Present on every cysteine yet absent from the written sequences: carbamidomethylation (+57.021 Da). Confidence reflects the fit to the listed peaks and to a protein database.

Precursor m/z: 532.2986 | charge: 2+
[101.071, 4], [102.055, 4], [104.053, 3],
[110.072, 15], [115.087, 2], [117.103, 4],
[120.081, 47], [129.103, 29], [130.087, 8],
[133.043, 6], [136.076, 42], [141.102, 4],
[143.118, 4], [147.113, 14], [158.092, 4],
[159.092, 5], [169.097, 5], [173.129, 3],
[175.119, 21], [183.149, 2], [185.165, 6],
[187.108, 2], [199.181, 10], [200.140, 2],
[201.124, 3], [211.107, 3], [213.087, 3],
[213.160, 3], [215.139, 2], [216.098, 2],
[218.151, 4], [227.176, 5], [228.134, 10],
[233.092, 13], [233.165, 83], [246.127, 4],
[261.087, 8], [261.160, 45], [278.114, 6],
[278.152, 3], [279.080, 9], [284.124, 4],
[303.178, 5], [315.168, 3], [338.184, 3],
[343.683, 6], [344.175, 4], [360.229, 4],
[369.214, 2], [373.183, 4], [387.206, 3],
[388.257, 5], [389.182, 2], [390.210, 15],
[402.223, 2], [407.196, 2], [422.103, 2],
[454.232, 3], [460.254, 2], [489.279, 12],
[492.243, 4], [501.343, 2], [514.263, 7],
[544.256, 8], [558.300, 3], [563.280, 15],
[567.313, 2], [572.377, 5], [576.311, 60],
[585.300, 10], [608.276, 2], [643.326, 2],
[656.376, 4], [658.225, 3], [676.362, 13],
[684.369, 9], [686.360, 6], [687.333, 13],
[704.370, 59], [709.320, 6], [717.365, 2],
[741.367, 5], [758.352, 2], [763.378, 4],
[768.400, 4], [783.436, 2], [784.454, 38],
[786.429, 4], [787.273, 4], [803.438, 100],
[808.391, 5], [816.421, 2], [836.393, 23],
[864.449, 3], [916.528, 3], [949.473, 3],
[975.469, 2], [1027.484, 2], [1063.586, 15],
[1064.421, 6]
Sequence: FIVQSVSGAR
Est. probability: 99%
Modified residues: none; Calculated mass: 1062.5822 Da; Bond coverage: 8 of 9; Protein's organism: Trypanosoma brucei; Precursor neutral mass: 1062.583 Da; Residues whose order the peaks leave open: G8-A9
Ions assigned:
101.07 → immonium Q
120.08 → immonium F
158.09 → y1-NH3
169.10 → int SV-H2O
175.12 → y1
185.17 → int IV-CO
187.11 → int SV
200.14 → int VQ-CO
213.16 → int IV
216.10 → int QS
228.13 → int VQ
233.17 → a2
261.16 → b2
303.18 → y3
315.17 → int VQS
343.68 → y7-H2O²⁺
344.18 → y7-NH3²⁺
360.23 → b3
373.18 → y4-NH3
390.21 → y4
402.22 → y8²⁺
489.28 → y5
576.31 → y6
656.38 → b6-H2O
686.36 → y7-H2O
704.37 → y7
803.44 → y8
916.53 → y9
1063.59 → prec

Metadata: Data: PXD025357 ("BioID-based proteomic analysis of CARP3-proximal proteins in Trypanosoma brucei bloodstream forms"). The sample material stems from Trypanosoma brucei. Sample details: material: cells; time: bloodstream form. The digesting enzyme was trypsin. The mass spectrometer was Q Exactive. The software merged each recognised isotope cluster into one peak at charge 1.